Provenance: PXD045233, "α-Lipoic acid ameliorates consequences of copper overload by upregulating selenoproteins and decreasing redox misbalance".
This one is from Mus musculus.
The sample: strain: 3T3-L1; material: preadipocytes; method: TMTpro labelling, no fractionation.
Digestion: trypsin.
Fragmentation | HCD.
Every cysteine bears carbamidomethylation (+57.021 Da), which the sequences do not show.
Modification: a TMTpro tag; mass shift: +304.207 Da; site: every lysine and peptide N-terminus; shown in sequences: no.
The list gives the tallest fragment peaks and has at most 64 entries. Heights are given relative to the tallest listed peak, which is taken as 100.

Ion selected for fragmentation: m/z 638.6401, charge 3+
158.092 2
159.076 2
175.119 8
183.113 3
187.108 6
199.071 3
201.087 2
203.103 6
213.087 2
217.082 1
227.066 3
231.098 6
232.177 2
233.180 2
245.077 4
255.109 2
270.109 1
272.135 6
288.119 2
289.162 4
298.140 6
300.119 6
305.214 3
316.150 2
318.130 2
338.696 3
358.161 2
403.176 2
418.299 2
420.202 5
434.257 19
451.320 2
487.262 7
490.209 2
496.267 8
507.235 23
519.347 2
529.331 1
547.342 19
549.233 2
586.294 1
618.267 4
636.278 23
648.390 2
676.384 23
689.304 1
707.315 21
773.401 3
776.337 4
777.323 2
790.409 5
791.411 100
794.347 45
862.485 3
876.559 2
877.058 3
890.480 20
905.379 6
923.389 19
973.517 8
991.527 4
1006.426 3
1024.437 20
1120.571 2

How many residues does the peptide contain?
14 amino acid residues.

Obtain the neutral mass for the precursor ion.
From (m/z − 1.00728) × 3 we get 1912.898 Da.

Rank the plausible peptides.
ELEDVTESAESMNR - 99%

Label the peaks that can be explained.
158.092,y1-NH3
159.076,internal SA
175.119,y1
199.071,internal ES-H2O
201.087,internal AE
203.103,internal TE-CO
213.087,internal TE-H2O
217.082,internal ES
227.066,internal ED-H2O
231.098,internal TE
245.077,internal ED
270.109,internal ESA-H2O
272.135,y2-NH3
288.119,internal ESA
289.162,y2
298.140,internal DVT-H2O
300.119,internal TES-H2O
305.214,whole tag
316.150,internal DVT
318.130,internal TES
358.161,internal LED
403.176,y3-NH3
420.202,y3
434.257,b1
490.209,y4-NH3
507.235,y4
519.347,a2
529.331,b2-H2O
547.342,b2
618.267,y5-H2O
636.278,y5
648.390,a3
676.384,b3
689.304,y6-H2O
707.315,y6
773.401,b4-H2O
776.337,y7-H2O
777.323,y7-NH3
791.411,b4
794.347,y7
862.485,a5
890.480,b5
905.379,y8-H2O
923.389,y8
973.517,b6-H2O
991.527,b6
1006.426,y9-H2O
1024.437,y9
1120.571,b7

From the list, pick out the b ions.
b1, b2, b3, b4, b5, b6 and b7.